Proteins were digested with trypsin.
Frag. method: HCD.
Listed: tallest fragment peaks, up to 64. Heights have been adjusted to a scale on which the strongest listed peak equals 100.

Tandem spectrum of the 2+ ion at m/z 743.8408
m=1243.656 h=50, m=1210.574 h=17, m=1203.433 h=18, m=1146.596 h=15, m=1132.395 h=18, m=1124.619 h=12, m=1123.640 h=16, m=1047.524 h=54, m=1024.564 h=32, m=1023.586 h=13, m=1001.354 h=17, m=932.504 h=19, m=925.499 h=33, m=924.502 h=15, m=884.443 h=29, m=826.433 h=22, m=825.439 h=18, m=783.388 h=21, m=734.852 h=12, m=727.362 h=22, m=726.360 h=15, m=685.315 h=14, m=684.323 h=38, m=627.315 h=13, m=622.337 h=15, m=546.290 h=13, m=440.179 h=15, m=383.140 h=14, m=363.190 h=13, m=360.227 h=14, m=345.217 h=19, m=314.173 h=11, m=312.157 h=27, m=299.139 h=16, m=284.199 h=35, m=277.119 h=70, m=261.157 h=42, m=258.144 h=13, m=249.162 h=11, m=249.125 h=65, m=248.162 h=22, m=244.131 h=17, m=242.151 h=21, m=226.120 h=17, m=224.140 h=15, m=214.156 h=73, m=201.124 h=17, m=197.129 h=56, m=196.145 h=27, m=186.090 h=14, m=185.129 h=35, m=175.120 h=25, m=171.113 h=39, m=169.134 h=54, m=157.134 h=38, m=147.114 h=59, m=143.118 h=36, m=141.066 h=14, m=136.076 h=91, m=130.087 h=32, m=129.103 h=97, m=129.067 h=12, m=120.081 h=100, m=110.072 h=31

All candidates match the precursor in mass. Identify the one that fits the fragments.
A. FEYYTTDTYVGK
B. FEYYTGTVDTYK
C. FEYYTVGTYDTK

Select C (FEYYTVGTYDTK). The b and y ion matches total 6 for A, 7 for B and 9 for C.

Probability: 0.99
Marked peaks: 120.08 (imm F), 129.10 (y1-H2O), 130.09 (y1-NH3), 136.08 (imm Y), 147.11 (y1), 248.16 (y2), 249.13 (a2), 258.14 (internal TVG), 277.12 (b2), 363.19 (y3), 440.18 (b3), 684.32 (y6), 783.39 (y7), 884.44 (y8), 1210.57 (y10)